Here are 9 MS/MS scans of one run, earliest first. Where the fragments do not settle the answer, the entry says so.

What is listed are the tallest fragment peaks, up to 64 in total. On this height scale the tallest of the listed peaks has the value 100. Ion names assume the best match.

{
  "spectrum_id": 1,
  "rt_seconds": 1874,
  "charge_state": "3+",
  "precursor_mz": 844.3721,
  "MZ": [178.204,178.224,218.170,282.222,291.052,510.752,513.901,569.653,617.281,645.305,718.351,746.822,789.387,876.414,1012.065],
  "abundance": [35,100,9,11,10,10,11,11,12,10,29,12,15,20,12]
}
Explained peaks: 718.35 [y8], 789.39 [y9], 876.41 [y10]
Candidates, best first:
#1 NAK[GG]SSGNSSSSGSGSGSTSAGSSSPGAR isolated at M+1 | 0.60
#2 anything else | 0.40

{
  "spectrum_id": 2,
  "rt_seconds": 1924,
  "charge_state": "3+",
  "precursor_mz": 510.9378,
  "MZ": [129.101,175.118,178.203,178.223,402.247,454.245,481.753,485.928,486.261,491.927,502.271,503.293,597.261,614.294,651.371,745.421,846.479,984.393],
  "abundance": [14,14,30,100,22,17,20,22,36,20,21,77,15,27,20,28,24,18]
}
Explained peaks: 175.12 [y1], 402.25 [y3], 503.29 [y4], 745.42 [y5], 846.48 [y6], 614.29 [b5], 486.26 [y4-NH3], 597.26 [b5-NH3]
Candidates, best first:
#1 K[GG]GANEATK[GG]TLNR | 0.55
#2 anything else | 0.45

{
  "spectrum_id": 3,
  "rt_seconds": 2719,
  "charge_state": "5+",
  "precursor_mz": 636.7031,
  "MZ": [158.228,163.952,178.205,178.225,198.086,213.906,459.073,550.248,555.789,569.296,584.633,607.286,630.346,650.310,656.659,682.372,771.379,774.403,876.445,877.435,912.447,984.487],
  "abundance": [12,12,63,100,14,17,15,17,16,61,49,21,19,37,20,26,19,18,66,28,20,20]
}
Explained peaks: 650.31 [y11(2+)], 771.38 [y12(2+)], 876.45 [y14(2+)], 584.63 [y14(3+)], 569.30 [b5]
Candidates, best first:
#1 KPEDVLDDDDAGSAPLK[GG]SSGQHQNDK[GG]GK | 0.25
#2 KPEDVLDDDDAGSAPLK[GG]SSGQHQNDKGK[GG] | 0.10
#3 anything else | 0.65
Localization is not certain.

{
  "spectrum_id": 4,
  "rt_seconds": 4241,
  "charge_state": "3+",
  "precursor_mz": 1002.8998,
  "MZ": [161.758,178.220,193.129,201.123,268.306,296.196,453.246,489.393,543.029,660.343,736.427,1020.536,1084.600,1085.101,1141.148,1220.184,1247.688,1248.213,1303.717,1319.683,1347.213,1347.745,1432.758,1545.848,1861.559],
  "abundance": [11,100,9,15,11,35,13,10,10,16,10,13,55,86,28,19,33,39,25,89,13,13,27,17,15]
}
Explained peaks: 1319.68 [y9], 660.34 [y9(2+)], 1432.76 [y10], 1545.85 [y11], 1084.60 [y17(2+)], 1141.15 [y18(2+)], 1247.69 [y21(2+)], 201.12 [b2], 296.20 [b3-H2O], 453.25 [int(PNIQ)], 1085.10 [y17(2+) iso1]
Candidates, best first:
#1 VTIAQGGVLPNIQAVLLPK[GG]K[GG]TESHHK | 0.30
#2 anything else | 0.70

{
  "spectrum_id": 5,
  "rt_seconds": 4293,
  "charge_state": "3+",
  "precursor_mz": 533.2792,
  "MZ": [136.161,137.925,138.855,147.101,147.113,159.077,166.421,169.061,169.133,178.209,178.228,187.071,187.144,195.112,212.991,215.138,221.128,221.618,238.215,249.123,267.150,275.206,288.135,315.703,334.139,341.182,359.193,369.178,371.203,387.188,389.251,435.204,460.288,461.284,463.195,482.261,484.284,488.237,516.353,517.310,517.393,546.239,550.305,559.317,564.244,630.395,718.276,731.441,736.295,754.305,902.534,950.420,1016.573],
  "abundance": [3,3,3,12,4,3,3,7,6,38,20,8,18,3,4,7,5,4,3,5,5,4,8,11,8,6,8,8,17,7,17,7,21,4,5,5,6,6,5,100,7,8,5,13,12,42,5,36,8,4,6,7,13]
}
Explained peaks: 147.11 [y1], 389.25 [y2], 460.29 [y3], 517.31 [y4], 630.40 [y5], 315.70 [y5(2+)], 731.44 [y6], 1016.57 [y9], 559.32 [y10(2+)], 187.07 [b2], 334.14 [b3], 754.31 [b7], 550.31 [y10-H2O(2+)], 169.06 [b2-H2O], 463.20 [b4-H2O], 564.24 [b5-H2O], 736.30 [b7-H2O], 950.42 [b9-H2O], 159.08 [a2], 187.14 [int(LT-CO)], 215.14 [int(LT)], 221.13 [int(FT-CO)], 249.12 [int(FT)], 371.20 [int(GAK[GG])], 387.19 [int(TN[Deamidated]GL)]
Candidates, best first:
#1 EGFFTN[Deamidated]GLTLGAK[GG]K | 0.90

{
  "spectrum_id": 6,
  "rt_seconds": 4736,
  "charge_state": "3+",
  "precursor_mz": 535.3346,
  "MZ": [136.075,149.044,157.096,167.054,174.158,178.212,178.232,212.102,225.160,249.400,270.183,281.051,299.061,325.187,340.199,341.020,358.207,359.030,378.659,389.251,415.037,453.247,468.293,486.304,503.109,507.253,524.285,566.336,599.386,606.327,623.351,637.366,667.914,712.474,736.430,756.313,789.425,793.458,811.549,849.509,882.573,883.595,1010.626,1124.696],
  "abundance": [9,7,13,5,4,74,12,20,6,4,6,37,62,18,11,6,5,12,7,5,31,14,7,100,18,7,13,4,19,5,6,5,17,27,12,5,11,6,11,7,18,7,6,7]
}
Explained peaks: 389.25 [y2], 486.30 [y3], 599.39 [y4], 712.47 [y5], 811.55 [y6], 882.57 [y7], 1010.63 [y8], 667.91 [y11(2+)], 157.10 [b2], 270.18 [b3], 793.46 [b8], 468.29 [y3-H2O], 325.19 [int(LPN)], 453.25 [int(PNIQ)], 524.29 [int(PNIQA)], 623.35 [int(PNIQAV)]
Candidates, best first:
#1 GVLPNIQAVLLPK[GG]K | 0.90
#2 GVLPNIQAVLLPKK[GG] | 0.10
Localization is not certain.

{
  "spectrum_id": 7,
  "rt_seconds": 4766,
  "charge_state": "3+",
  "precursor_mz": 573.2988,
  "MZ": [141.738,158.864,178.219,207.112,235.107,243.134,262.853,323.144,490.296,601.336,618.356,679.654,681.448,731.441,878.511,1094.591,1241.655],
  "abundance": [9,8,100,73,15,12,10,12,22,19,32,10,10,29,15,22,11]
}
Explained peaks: 490.30 [y3], 618.36 [y4], 731.44 [y5], 878.51 [y6], 1094.59 [y8], 1241.66 [y9], 235.11 [b2], 601.34 [y4-NH3], 207.11 [a2], 243.13 [int(IE)]
Candidates, best first:
#1 SFIEFDTFIQK[GG]TK | 0.95

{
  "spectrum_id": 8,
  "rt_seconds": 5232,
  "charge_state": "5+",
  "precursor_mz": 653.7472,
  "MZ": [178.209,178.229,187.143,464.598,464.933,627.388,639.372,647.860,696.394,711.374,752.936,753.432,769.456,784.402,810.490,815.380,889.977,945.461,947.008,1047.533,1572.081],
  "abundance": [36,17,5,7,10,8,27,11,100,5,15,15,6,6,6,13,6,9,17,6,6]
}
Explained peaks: 627.39 [y4], 647.86 [y10(2+)], 696.39 [y11(2+)], 464.60 [y11(3+)], 752.94 [y12(2+)], 947.01 [y15(2+)], 945.46 [b10], 815.38 [b16-NH3(2+)], 464.93 [y11(3+) iso1], 753.43 [y12(2+) iso1]
Candidates, best first:
#1 KDGNASGTTLLEALDC[Carbamidomethyl]ILPPTRPTDK[GG]PLR isolated at M+1 | 0.60
#2 anything else | 0.40

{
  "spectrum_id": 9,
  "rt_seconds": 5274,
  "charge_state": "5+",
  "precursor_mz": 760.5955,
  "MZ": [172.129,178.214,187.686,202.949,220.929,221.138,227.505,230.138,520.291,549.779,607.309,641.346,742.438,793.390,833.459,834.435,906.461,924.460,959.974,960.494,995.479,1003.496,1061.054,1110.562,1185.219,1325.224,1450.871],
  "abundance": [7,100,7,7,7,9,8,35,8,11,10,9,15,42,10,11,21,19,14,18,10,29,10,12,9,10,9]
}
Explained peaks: 520.29 [y3], 793.39 [y6], 906.46 [y7], 924.46 [y16(2+)], 959.97 [y17(2+)], 1003.50 [y18(2+)], 1110.56 [y20(2+)], 641.35 [b12(2+)]
Candidates, best first:
#1 QSKPVTTPEEIAQVATISAN[Deamidated]GDKEIGNIISDAMK[GG]K | 0.50
#2 QSKPVTTPEEIAQVATISANGDKEIGN[Deamidated]IISDAMK[GG]K | 0.10
#3 anything else | 0.40

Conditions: Sample species: Homo sapiens. The study maps ubiquitylation sites in the ubiquitin ligase mysterin by ubiquitin remnant (K-ε-GG) profiling. HEK293T cells transiently expressed FLAG-tagged wild-type mysterin or its RING finger, RZ finger, ATPase, or combined mutants, or an empty mock control, each in duplicate. Protease used: trypsin. The mass spectrometer used was Orbitrap Fusion Lumos, with HCD as the fragmentation method.